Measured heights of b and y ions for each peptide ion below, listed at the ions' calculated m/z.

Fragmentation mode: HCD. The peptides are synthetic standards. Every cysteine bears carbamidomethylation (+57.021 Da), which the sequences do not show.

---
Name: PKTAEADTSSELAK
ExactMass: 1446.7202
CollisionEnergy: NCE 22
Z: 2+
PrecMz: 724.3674
mz_array: [147.113, 218.150, 226.155, 327.203, 331.234, 398.240, 527.282, 598.320, 651.315, 675.841, 713.346, 735.388, 850.415, 921.452, 1050.495, 1117.501, 1121.532, 1222.580, 1230.585, 1301.622]
intensity_array: [51, 146, 911, 246, 53, 184, 269, 193, 181, 231, 224, 298, 157, 404, 243, 79, 298, 999, 88, 87]
ion: ["y1", "y2", "b2", "b3", "y3", "b4", "b5", "b6", "b13++", "y13++", "b7", "y7", "y8", "y9", "y10", "b11", "y11", "y12", "b12", "b13"]

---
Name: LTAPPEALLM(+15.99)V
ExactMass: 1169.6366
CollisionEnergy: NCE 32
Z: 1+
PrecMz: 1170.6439
mz_array: [265.122, 378.206, 383.229, 480.282, 562.327, 609.324, 680.361, 788.422, 793.445, 885.475, 906.529, 956.512]
intensity_array: [207, 130, 92, 407, 37, 68, 265, 116, 226, 999, 76, 40]
ion: ["y2", "y3", "b4", "b5", "y5", "b6", "b7", "y7", "b8", "y8", "b9", "y9"]

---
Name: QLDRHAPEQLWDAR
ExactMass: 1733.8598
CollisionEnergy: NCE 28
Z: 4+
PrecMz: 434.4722
mz_array: [175.119, 242.150, 246.156, 274.135, 357.177, 361.183, 396.876, 409.717, 460.237, 474.238, 536.274, 538.268, 547.262, 594.810, 650.337, 660.346, 721.374, 947.469, 1075.528]
intensity_array: [238, 24, 780, 57, 27, 864, 56, 39, 56, 517, 80, 999, 741, 295, 54, 123, 310, 43, 24]
ion: ["y1", "b2", "y2", "y4++", "b3", "y3", "b10+++", "b7++", "y11+++", "b8++", "y13+++", "b9++", "y4", "b10++", "b5", "y5", "b6", "b8", "b9"]

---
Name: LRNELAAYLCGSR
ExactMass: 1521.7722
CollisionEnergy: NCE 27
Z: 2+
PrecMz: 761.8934
mz_array: [175.119, 270.192, 384.235, 479.203, 513.278, 592.287, 697.399, 755.350, 768.436, 826.388, 897.425, 931.500, 1010.509, 1044.584, 1139.551, 1204.614, 1253.594, 1348.668]
intensity_array: [578, 424, 100, 132, 647, 178, 156, 365, 230, 416, 688, 348, 999, 410, 152, 127, 803, 133]
ion: ["y1", "b2", "b3", "y4", "b4", "y5", "b6", "y6", "b7", "y7", "y8", "b8", "y9", "b9", "y10", "b10", "y11", "b12"]

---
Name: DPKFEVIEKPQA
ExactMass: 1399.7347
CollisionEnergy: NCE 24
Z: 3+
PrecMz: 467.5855
mz_array: [213.087, 218.114, 286.656, 309.150, 315.166, 341.182, 343.198, 358.684, 392.732, 415.226, 443.261, 479.748, 488.250, 572.304, 592.322, 594.835, 617.293, 643.361, 656.351, 685.388, 716.361, 784.456, 829.445, 958.488]
intensity_array: [11, 6, 13, 94, 320, 28, 348, 107, 27, 37, 150, 17, 29, 954, 8, 26, 553, 16, 53, 472, 999, 24, 41, 9]
ion: ["b2", "y2", "y5++", "b5++", "y3", "b3", "y6++", "b6++", "y7++", "b7++", "y4", "b8++", "b4", "y5", "b10++", "y10++", "b5", "y11++", "b11++", "y6", "b6", "y7", "b7", "b8"]

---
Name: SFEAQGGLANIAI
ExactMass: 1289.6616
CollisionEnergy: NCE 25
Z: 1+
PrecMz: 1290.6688
mz_array: [235.108, 364.150, 435.187, 563.246, 614.387, 620.267, 671.409, 677.289, 728.430, 790.373, 856.489, 861.410, 927.526, 975.453, 1088.537, 1159.574]
intensity_array: [26, 49, 47, 76, 30, 49, 25, 100, 92, 254, 58, 310, 43, 301, 999, 174]
ion: ["b2", "b3", "b4", "b5", "y6", "b6", "y7", "b7", "y8", "b8", "y9", "b9", "y10", "b10", "b11", "b12"]

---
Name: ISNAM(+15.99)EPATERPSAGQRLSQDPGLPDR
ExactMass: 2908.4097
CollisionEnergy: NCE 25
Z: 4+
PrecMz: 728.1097
mz_array: [175.119, 201.123, 315.166, 386.203, 387.199, 533.239, 617.326, 627.333, 654.357, 662.281, 694.023, 714.352, 750.052, 752.694, 793.067, 798.908, 842.078, 847.434, 865.758, 903.772, 912.440, 932.782]
intensity_array: [119, 194, 119, 145, 32, 40, 32, 30, 539, 51, 65, 79, 999, 96, 554, 50, 871, 70, 591, 643, 94, 579]
ion: ["y1", "b2", "b3", "b4", "y3", "b5", "y17+++", "y11++", "y6", "b6", "y19+++", "b20+++", "y21+++", "b21+++", "y22+++", "y15++", "y23+++", "y16++", "y24+++", "y25+++", "b26+++", "y26+++"]

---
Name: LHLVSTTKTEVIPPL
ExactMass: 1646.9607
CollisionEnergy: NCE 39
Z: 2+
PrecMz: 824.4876
mz_array: [229.155, 251.150, 326.207, 364.234, 463.303, 550.335, 752.430, 1110.615, 1209.684]
intensity_array: [999, 601, 789, 479, 84, 36, 20, 42, 25]
ion: ["y2", "b2", "y3", "b3", "b4", "b5", "b7", "b10", "b11"]

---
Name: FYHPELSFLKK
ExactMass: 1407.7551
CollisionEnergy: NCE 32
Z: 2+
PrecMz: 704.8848
mz_array: [147.113, 275.208, 311.139, 388.292, 448.198, 481.289, 535.360, 549.819, 622.392, 631.351, 674.293, 735.476, 787.377, 864.519, 874.409, 961.572, 1021.478, 1098.631, 1134.562, 1262.657]
intensity_array: [137, 150, 23, 53, 829, 106, 36, 377, 50, 11, 33, 80, 45, 61, 52, 999, 83, 68, 87, 19]
ion: ["y1", "y2", "b2", "y3", "b3", "y8++", "y4", "y9++", "y5", "y10++", "b5", "y6", "b6", "y7", "b7", "y8", "b8", "y9", "b9", "b10"]